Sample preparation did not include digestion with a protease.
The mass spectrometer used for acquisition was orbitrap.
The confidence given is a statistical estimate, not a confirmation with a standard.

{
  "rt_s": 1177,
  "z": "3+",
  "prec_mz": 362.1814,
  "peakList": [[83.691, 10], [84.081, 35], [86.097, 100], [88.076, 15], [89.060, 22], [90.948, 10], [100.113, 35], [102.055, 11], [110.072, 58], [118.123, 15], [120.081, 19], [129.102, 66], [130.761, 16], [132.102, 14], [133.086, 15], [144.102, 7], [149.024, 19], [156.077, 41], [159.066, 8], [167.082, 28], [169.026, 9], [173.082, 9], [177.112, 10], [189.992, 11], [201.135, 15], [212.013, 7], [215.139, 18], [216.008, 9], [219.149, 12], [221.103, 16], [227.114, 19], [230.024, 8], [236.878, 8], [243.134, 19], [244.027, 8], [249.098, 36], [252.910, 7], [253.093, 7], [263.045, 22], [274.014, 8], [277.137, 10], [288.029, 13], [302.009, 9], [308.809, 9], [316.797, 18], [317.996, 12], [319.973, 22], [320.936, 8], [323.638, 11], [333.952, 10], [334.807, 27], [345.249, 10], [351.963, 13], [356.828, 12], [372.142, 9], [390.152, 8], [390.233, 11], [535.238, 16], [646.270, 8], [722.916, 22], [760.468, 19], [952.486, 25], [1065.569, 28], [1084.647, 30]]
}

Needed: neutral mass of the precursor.
First m/z − 1.00728, then × 3: 1083.522 Da.

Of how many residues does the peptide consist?
9 residues long.

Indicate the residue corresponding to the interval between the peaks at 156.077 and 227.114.
That is a gap of 71.037, so it matches alanine (A) (residue mass 71.037).

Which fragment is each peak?
156.077	y1
227.114	y2
253.093	b2
390.152	b3
646.270	b5
323.638	b5 2+
372.142	b3-H2O
86.097	imm. L/I
110.072	imm. H

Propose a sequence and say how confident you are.
DHHQQLVAH (prob. 0.99)

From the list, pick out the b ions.
b2, b3 and b5.

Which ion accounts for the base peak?
m/z 86.097 = imm. L/I; the immonium ion of leucine or isoleucine.

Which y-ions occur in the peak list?
y1 and y2.